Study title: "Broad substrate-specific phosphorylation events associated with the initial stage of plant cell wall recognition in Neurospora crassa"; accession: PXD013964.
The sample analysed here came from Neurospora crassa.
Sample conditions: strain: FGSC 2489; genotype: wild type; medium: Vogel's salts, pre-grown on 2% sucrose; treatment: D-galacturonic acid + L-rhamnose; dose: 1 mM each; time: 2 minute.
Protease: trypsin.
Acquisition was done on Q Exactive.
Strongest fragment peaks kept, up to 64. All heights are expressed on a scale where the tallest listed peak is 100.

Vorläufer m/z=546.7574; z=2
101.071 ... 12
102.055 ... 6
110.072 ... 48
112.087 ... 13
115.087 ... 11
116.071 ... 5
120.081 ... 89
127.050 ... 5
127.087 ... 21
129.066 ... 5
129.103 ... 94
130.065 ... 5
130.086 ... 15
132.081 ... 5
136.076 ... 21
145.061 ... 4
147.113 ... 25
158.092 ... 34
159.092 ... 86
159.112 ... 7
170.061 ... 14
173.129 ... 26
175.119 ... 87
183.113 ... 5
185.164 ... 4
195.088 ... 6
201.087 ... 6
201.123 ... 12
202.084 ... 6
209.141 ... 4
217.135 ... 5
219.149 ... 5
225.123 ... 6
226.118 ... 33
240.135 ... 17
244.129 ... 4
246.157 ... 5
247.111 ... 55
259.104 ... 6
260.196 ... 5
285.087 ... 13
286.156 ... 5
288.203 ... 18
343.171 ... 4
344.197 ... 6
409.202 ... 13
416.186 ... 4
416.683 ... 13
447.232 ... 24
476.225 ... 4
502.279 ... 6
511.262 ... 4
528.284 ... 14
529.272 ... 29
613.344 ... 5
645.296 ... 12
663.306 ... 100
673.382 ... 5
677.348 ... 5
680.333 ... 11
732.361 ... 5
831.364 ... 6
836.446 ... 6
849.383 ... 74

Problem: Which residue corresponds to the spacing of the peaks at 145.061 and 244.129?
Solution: Gap 99.068: valine (V), residue mass 99.068.

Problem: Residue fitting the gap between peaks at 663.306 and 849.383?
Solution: The two peaks differ by 186.077; this matches tryptophan (W), residue mass 186.079.

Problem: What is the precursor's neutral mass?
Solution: The expression (m/z − 1.00728) × 2 evaluates to 1091.500 Da.

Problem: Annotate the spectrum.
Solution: y1 (175.12), y2 (246.16), y4 (447.23), y6 (663.31), y7 (849.38), b2 (145.06), b3 (244.13), y1-NH3 (158.09), y3-NH3 (343.17), y6-H2O (645.30), y7-NH3++ (416.68), b2-H2O (127.05), b3-H2O (226.12), SN internal (202.08), VW internal (286.16), immonium R-NH3 (112.09), immonium W (159.09)

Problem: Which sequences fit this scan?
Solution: GSVWDTSNAR, 0.99

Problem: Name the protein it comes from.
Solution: SWI-SNF complex subunit (NCU03572, Q7RWI8), residues 544 to 553.

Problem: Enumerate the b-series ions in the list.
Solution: b2 and b3.

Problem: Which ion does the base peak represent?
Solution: The m/z 663.306 peak is y6, meaning the last 6 residues (DTSNAR), charge 1+.